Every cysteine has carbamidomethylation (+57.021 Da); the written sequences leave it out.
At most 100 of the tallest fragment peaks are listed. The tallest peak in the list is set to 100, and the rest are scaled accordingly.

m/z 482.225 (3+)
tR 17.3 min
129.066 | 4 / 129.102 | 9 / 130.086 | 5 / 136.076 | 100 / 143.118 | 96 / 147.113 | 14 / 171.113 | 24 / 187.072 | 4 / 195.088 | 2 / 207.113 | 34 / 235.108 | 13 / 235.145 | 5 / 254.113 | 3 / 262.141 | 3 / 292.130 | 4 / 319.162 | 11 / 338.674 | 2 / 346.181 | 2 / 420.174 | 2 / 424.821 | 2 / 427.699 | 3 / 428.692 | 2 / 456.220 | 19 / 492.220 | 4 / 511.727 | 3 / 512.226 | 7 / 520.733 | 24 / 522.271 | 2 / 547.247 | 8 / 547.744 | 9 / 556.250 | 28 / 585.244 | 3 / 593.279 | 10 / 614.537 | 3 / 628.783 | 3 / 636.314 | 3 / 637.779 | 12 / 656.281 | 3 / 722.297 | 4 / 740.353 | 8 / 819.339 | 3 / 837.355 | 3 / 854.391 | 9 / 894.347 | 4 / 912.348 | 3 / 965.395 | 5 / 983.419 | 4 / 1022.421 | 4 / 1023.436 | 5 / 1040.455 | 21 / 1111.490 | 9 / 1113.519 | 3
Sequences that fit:
* AVYAGENFHHGDK, probability 0.99
Molecular formula: C64H89N19O20; Theoretical neutral mass: 1443.6531 Da; Bond coverage: 11 of 12; Source protein: Enolase 2 (ENO2, P00925); Protein positions: 424-436; Neutral mass: 1443.653 Da; Order not fixed by the main ion series: A1-V2
Labelled peaks:
| m/z | ion |
|---|---|
| 129.066 | internal AG |
| 129.102 | y_1-H2O |
| 130.086 | y_1-NH3 |
| 136.076 | imm(Y) |
| 143.118 | a_2 |
| 147.113 | y_1 |
| 171.113 | b_2 |
| 187.072 | internal GE |
| 195.088 | internal HG |
| 207.113 | internal YA-CO |
| 235.108 | internal YA |
| 262.141 | y_2 |
| 292.130 | internal YAG |
| 319.162 | y_3 |
| 427.699 | y_7++ |
| 456.220 | y_4 |
| 492.220 | y_8++ |
| 511.727 | y_9-H2O++ |
| 520.733 | y_9++ |
| 547.247 | y_10-H2O++ |
| 547.744 | y_10-H2O++ 13C |
| 556.250 | y_10++ |
| 593.279 | y_5 |
| 628.783 | y_11-H2O++ |
| 637.779 | y_11++ |
| 740.353 | y_6 |
| 854.391 | y_7 |
| 1023.436 | y_9-NH3 |
| 1040.455 | y_9 |
| 1111.490 | y_10 |

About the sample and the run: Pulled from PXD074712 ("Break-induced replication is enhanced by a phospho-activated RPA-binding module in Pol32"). Species in the dataset: Escherichia coli and Saccharomyces cerevisiae. Enzyme: trypsin. Fragmentation: HCD; instrument: Orbitrap Exploris 480.